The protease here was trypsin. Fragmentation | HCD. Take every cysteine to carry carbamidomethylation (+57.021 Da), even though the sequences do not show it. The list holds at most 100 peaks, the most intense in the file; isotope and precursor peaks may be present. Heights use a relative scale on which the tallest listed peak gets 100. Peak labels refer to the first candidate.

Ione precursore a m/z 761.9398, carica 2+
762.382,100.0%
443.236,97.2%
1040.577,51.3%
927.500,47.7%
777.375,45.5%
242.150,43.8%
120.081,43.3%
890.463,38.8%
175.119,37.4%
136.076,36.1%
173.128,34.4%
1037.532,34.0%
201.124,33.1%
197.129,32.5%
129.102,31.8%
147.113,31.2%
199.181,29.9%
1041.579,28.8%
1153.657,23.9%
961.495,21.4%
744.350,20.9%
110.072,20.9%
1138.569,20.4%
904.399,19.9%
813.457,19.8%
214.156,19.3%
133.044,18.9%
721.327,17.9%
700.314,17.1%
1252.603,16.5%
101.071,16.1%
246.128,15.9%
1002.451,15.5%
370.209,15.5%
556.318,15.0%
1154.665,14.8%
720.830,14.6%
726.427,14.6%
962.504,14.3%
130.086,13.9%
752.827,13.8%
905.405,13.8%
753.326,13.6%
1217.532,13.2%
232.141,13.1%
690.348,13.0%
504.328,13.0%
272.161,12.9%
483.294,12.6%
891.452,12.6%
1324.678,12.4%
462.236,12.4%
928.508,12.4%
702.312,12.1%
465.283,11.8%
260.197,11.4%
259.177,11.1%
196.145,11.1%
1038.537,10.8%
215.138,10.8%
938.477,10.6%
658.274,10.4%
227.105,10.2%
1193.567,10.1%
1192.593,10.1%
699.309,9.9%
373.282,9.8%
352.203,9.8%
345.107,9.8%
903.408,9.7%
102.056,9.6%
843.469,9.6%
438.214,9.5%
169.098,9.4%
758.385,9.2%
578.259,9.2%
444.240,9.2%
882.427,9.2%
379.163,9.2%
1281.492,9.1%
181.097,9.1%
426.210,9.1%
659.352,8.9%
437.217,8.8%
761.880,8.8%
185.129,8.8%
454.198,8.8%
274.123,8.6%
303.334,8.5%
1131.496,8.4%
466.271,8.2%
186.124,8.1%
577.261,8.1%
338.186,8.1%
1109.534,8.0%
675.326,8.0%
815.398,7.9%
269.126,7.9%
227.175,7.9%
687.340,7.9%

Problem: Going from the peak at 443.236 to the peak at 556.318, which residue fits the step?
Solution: Gap: 113.082 | Match: leucine or isoleucine (L/I) | Residue mass: 113.084

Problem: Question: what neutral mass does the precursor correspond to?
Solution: The m/z less the proton mass (1.00728), all multiplied by 2, is 1521.865 Da.

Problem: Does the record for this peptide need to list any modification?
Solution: None.

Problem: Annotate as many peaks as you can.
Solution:
| m/z | ion |
|---|---|
| 175.12 | y1 |
| 443.24 | y4 |
| 556.32 | y5 |
| 726.43 | y7 |
| 813.46 | y8 |
| 927.50 | y9 |
| 1040.58 | y10 |
| 1153.66 | y11 |
| 242.15 | b3 |
| 370.21 | b4 |
| 483.29 | b5 |
| 426.21 | y4-NH3 |
| 352.20 | b4-H2O |
| 465.28 | b5-H2O |
| 466.27 | b5-NH3 |
| 101.07 | a2 |
| 214.16 | a3 |
| 269.13 | int. PGN |
| 444.24 | y4 13C |
| 928.51 | y9 13C |
| 1041.58 | y10 13C |
| 1154.67 | y11 13C |

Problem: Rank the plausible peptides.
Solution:
#1 GALQILNSGIIPGNR (99%)

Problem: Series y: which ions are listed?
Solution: y1, y4, y5, y7, y8, y9, y10 and y11.

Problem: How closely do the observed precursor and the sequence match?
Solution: The theoretical m/z is 761.9386, which gives an error of +1.5 ppm.

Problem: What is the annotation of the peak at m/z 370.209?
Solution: The ion at m/z 370.209 is b4, corresponding to the first 4 residues (GALQ), charge 1+.

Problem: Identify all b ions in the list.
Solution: b3, b4 and b5.